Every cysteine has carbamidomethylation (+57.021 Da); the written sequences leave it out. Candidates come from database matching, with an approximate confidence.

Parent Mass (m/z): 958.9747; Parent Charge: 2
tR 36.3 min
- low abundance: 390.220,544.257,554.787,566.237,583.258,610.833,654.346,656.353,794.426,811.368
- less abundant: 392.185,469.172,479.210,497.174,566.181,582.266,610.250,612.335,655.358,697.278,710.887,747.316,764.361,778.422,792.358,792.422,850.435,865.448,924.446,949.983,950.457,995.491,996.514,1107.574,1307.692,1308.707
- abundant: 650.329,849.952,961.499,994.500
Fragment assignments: 650.329 is y_5, 778.422 is y_6, 865.448 is y_7, 994.500 is y_8, 1107.574 is y_9, 610.833 is y_10++, 1307.692 is y_11, 654.346 is y_11++, 710.887 is y_12++, 792.422 is y_13++, 849.952 is y_14++, 497.174 is b_4, 610.250 is b_5, 697.278 is b_6, 792.358 is b_7-H2O, 469.172 is a_4, 949.983 is precursor-H2O++, 950.457 is precursor-NH3++, 479.210 is int SDYI
What it could be:
1. MSDYISLLESKPTNYR [99%]
Mods: none
Molecular formula: C84H133N21O28S
Intensity explained: 60%
Residues the ladder does not order: M1-S2, P12-R16

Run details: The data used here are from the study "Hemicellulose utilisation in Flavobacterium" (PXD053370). The material is from Flavobacterium sp. F52. Conditions of this sample: strain: DSM2064 (UW101); material: whole cells; medium: minimal A medium with xyloglucan. Proteins were subjected to digestion with trypsin. Analysis was carried out on Orbitrap Fusion.